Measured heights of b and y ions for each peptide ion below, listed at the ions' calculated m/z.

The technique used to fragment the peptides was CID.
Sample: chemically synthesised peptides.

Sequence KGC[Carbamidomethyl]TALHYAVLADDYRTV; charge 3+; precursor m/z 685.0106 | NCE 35
• 607.821	100 [b11(2+)]
• 643.325	79 [y11(2+)]
• 839.389	79 [y7]
• 551.279	73 [b10(2+)]
• 768.382	65 [b7]
• 501.745	56 [b9(2+)]
• 952.473	50 [y8]
• 758.367	46 [b14(2+)]
• 538.298	44 [y4]
• 839.898	42 [b15(2+)]
• 653.325	24 [y5]
• 917.949	22 [b16(2+)]
• 384.695	21 [b7(2+)]
• 466.226	21 [b8(2+)]
• 962.965	20 [y17(2+)]
• 1051.542	19 [y9]
• 700.853	17 [b13(2+)]
• 631.323	15 [b6]
• 1122.579	10 [y10]
• 968.473	9 [b17(2+)]
• 375.235	4 [y3]
• 934.454	4 [y16(2+)]
• 1002.483	4 [b9]
• 1101.551	4 [b10]
• 526.275	3 [y9(2+)]
• 1285.642	3 [y11]
• 219.134	2 [y2]
• 447.202	2 [b4]
• 518.239	2 [b5]
• 561.793	2 [y10(2+)]
• 711.854	2 [y12(2+)]
• 803.915	2 [y14(2+)]
• 854.439	2 [y15(2+)]
• 931.445	2 [b8]
• 476.740	1 [y8(2+)]

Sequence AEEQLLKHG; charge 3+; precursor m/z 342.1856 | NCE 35
• 412.735	100 [y7(2+)]
• 477.256	25 [y8(2+)]
• 201.087	18 [b2]
• 330.130	8 [b3]
• 213.098	2 [y2]
• 284.184	1 [y5(2+)]
• 454.277	1 [y4]

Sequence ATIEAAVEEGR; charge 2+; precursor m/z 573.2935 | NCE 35
• 490.226	100 [y4]
• 660.331	71 [y6]
• 589.294	65 [y5]
• 731.368	64 [y7]
• 487.251	63 [y9(2+)]
• 860.411	42 [y8]
• 656.361	38 [b7]
• 361.183	30 [y3]
• 557.293	30 [b6]
• 486.256	23 [b5]
• 415.219	19 [b4]
• 785.404	16 [b8]
• 973.495	14 [y9]
• 232.140	12 [y2]
• 914.447	12 [b9]
• 430.709	9 [y8(2+)]
• 537.775	5 [y10(2+)]
• 971.468	5 [b10]
• 175.119	3 [y1]
• 286.176	2 [b3]
• 173.092	1 [b2]

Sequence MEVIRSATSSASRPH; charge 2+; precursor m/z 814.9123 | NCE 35
• 688.851	100 [b13(2+)]
• 684.871	81 [y13(2+)]
• 1000.481	29 [y10]
• 737.378	25 [b14(2+)]
• 629.344	13 [b5]
• 741.364	10 [y7]
• 842.411	8 [y8]
• 749.392	7 [y14(2+)]
• 261.090	6 [b2]
• 360.159	6 [b3]
• 567.300	6 [y5]
• 654.332	6 [y6]
• 913.449	6 [y9]
• 1133.562	6 [b11]
• 1220.594	6 [b12]
• 253.130	5 [y2]
• 716.376	5 [b6]
• 787.413	5 [b7]
• 496.263	3 [y4]
• 888.461	3 [b8]
• 1376.695	3 [b13]
• 409.231	2 [y3]
• 578.794	2 [y11(2+)]
• 1062.525	2 [b10]
• 444.734	1 [b8(2+)]
• 473.243	1 [b4]
• 975.493	1 [b9]

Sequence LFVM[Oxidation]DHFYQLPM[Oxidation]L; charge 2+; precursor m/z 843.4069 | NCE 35
• 1310.624	100 [b10]
• 376.190	63 [y3]
• 777.860	29 [b12(2+)]
• 1197.540	19 [b9]
• 489.274	14 [y4]
• 713.331	11 [y11(2+)]
• 1069.481	10 [b8]
• 599.273	7 [b9(2+)]
• 704.342	7 [b11(2+)]
• 617.333	4 [y5]
• 655.816	4 [b10(2+)]
• 780.396	3 [y6]
• 279.137	2 [y2]
• 906.418	2 [b7]
• 759.349	1 [b6]
• 786.865	1 [y12(2+)]

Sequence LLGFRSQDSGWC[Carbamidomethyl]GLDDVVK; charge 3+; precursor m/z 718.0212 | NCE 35
• 963.444	100 [y17(2+)]
• 745.409	36 [y7]
• 905.440	30 [y8]
• 704.327	26 [b12(2+)]
• 624.312	18 [b11(2+)]
• 1003.475	12 [b18(2+)]
• 453.223	9 [y8(2+)]
• 575.304	9 [y5]
• 953.941	9 [b17(2+)]
• 546.263	8 [y9(2+)]
• 688.388	8 [y6]
• 1061.537	8 [b10]
• 1004.516	6 [b9]
• 618.290	5 [y11(2+)]
• 789.380	5 [b14(2+)]
• 1247.617	5 [b11]
• 675.803	4 [y12(2+)]
• 861.399	4 [y15(2+)]
• 917.484	4 [b8]
• 1019.986	4 [y18(2+)]
• 227.175	3 [b2]
• 460.277	3 [y4]
• 587.366	3 [b5]
• 674.398	3 [b6]
• 783.349	3 [y14(2+)]
• 846.894	3 [b15(2+)]
• 904.407	3 [b16(2+)]
• 1091.519	3 [y9]
• 1148.541	3 [y10]
• 502.762	2 [b9(2+)]
• 531.272	2 [b10(2+)]
• 574.774	2 [y10(2+)]
• 732.838	2 [b13(2+)]
• 802.457	2 [b7]
• 934.933	2 [y16(2+)]
• 459.246	1 [b8(2+)]
• 1235.573	1 [y11]

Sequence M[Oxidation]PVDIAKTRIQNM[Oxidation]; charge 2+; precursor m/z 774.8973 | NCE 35
• 977.520	100 [y8]
• 692.374	81 [b12(2+)]
• 643.312	67 [b6]
• 906.483	62 [y7]
• 1090.604	52 [y9]
• 1205.631	52 [y10]
• 572.275	43 [b5]
• 701.380	43 [y12(2+)]
• 652.853	38 [y11(2+)]
• 1141.640	38 [b10]
• 635.353	29 [b11(2+)]
• 677.340	29 [y5]
• 778.388	29 [y6]
• 280.096	24 [y2]
• 459.191	24 [b4]
• 603.319	24 [y10(2+)]
• 344.164	19 [b3]
• 389.697	19 [y6(2+)]
• 571.324	19 [b10(2+)]
• 1028.556	19 [b9]
• 1269.698	19 [b11]
• 408.155	14 [y3]
• 521.239	14 [y4]
• 545.805	14 [y9(2+)]
• 245.095	10 [b2]
• 514.781	10 [b9(2+)]
• 872.455	10 [b8]
• 1304.699	5 [y11]

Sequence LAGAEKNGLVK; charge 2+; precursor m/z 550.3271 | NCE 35
• 458.267	100 [y9(2+)]
• 493.785	61 [y10(2+)]
• 915.526	21 [y9]
• 953.541	18 [b10]
• 787.467	16 [y7]
• 658.425	13 [y6]
• 530.330	12 [y5]
• 854.473	12 [b9]
• 185.128	6 [b2]
• 242.150	6 [b3]
• 429.756	6 [y8(2+)]
• 246.181	5 [y2]
• 285.666	4 [b6(2+)]
• 442.230	4 [b5]
• 858.504	4 [y8]
• 371.198	3 [b8(2+)]
• 416.287	3 [y4]
• 741.389	3 [b8]
• 313.187	2 [b4]
• 329.716	2 [y6(2+)]
• 477.274	2 [b10(2+)]
• 570.325	2 [b6]
• 684.367	2 [b7]
• 986.563	2 [y10]
• 394.237	1 [y7(2+)]
• 427.740	1 [b9(2+)]

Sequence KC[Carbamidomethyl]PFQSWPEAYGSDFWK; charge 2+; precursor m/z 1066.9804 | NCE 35
• 1002.933	100 [y16(2+)]
• 1199.537	92 [y10]
• 1844.828	37 [y15]
• 934.424	33 [b7]
• 1472.648	29 [y12]
• 739.341	22 [y6]
• 973.441	22 [y8]
• 1385.616	22 [y11]
• 902.404	18 [y7]
• 1031.477	17 [b8]
• 993.928	14 [b16(2+)]
• 1653.700	13 [b14]
• 922.918	12 [y15(2+)]
• 1231.556	11 [b10]
• 1394.620	11 [b11]
• 480.261	9 [y3]
• 748.345	7 [b6]
• 1160.519	7 [b9]
• 661.313	5 [b5]
• 827.354	5 [b14(2+)]
• 900.888	5 [b15(2+)]
• 1800.769	5 [b15]
• 333.192	4 [y2]
• 516.242	4 [b8(2+)]
• 533.254	4 [b4]
• 682.320	4 [y5]
• 1600.707	4 [y13]
• 595.287	3 [y4]
• 616.282	3 [b10(2+)]
• 874.391	3 [y14(2+)]
• 1102.484	3 [y9]
• 1538.673	3 [b13]
• 600.272	2 [y10(2+)]
• 693.312	2 [y11(2+)]
• 1451.641	2 [b12]
• 1747.775	2 [y14]
• 1986.848	2 [b16]
• 487.224	1 [y8(2+)]
• 580.763	1 [b9(2+)]
• 697.814	1 [b11(2+)]
• 726.324	1 [b12(2+)]
• 769.840	1 [b13(2+)]
• 800.857	1 [y13(2+)]